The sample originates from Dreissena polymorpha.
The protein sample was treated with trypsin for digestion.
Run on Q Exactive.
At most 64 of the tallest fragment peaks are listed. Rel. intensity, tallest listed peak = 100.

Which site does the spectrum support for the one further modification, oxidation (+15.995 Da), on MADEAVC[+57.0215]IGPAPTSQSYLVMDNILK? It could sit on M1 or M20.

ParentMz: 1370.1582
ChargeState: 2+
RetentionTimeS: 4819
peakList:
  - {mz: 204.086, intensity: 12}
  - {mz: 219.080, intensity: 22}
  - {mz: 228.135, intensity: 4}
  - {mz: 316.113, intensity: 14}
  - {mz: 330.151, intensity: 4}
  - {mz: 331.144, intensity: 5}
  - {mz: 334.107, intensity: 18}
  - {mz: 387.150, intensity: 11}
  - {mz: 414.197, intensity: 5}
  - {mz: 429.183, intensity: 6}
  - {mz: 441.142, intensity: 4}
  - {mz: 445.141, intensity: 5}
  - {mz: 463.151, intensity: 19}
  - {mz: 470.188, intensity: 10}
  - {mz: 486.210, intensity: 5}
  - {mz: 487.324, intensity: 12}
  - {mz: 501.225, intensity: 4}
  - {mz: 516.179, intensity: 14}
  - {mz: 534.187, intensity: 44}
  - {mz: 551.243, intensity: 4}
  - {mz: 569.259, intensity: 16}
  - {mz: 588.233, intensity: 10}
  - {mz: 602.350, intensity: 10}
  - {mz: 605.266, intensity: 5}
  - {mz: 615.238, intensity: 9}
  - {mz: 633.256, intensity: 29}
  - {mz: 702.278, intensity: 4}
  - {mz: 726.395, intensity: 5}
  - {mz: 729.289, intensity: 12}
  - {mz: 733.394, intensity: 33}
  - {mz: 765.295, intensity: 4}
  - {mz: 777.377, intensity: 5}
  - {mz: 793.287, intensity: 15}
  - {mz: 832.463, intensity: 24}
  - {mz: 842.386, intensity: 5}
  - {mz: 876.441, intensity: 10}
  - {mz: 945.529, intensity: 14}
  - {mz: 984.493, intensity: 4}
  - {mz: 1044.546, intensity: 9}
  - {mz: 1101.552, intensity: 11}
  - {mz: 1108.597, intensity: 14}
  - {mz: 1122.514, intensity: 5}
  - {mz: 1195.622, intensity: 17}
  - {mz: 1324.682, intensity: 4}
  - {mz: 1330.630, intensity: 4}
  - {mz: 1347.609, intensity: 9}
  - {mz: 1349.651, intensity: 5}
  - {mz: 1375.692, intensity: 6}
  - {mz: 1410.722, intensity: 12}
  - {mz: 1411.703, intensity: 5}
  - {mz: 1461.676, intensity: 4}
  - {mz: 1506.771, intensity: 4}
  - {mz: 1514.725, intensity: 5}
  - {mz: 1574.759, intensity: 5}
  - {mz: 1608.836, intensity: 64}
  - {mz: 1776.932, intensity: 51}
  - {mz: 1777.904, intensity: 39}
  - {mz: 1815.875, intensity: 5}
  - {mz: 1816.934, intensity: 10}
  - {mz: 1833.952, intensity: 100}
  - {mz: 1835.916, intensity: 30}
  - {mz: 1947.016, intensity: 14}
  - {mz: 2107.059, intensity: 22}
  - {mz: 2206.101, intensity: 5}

Compatible with y14 at 1608.836, y16 at 1776.932 and y17 at 1833.952: M1. Not compatible: M20. The residue carrying it is M1: M[+15.9949]ADEAVC[+57.0215]IGPAPTSQSYLVMDNILK.

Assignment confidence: firm
What each peak is: 487.324 -> y4; 602.350 -> y5; 733.394 -> y6; 832.463 -> y7; 1108.597 -> y9; 1410.722 -> y12; 1608.836 -> y14; 1776.932 -> y16; 1833.952 -> y17; 1947.016 -> y18; 2107.059 -> y19; 2206.101 -> y20; 219.080 -> b2; 334.107 -> b3; 463.151 -> b4; 534.187 -> b5; 633.256 -> b6; 793.287 -> b7; 1816.934 -> y17-NH3; 445.141 -> b4-H2O; 470.188 -> b5-CH4SO; 516.179 -> b5-H2O; 569.259 -> b6-CH4SO; 615.238 -> b6-H2O; 729.289 -> b7-CH4SO; 765.295 -> a7; 228.135 -> internal NI; 316.113 -> internal ADE; 331.144 -> internal AVC[+57.0215]; 387.150 -> internal ADEA; 414.197 -> internal PTSQ